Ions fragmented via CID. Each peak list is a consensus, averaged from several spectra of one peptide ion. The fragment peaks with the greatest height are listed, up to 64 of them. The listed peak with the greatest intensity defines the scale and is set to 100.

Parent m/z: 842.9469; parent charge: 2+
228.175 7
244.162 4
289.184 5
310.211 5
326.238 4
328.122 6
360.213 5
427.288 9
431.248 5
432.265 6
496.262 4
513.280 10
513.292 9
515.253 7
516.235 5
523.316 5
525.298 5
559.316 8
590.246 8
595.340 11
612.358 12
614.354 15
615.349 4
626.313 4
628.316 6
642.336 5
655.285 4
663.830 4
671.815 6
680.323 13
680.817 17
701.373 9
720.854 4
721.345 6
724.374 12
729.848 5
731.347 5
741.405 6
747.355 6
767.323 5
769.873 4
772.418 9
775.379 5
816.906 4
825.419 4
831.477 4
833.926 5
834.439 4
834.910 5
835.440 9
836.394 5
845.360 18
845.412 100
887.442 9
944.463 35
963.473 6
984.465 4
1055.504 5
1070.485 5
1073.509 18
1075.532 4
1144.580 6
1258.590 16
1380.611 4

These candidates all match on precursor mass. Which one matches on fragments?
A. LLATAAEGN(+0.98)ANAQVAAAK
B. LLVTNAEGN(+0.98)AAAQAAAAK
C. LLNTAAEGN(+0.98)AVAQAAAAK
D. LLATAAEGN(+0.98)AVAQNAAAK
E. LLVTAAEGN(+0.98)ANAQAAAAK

Best fit: B

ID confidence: 99%
Fragment annotation:
  289.18 y3
  360.21 y4
  431.25 y5
  559.32 y6
  701.37 y8
  772.42 y9
  887.44 y10
  944.46 y11
  1073.51 y12
  1144.58 y13
  1258.59 y14
  680.32 y15++
  729.85 y16++
  326.24 b3
  427.29 b4
  612.36 b6
  741.41 b7
  984.47 b10
  1055.50 b11
  671.82 y15-NH3++
  720.85 y16-H2O++
  721.35 y16-NH3++
  523.32 b5-H2O
  595.34 b6-NH3
  724.37 b7-NH3
  833.93 precursor-H2O++
  834.44 precursor-NH3++
  680.82 y15++ isotope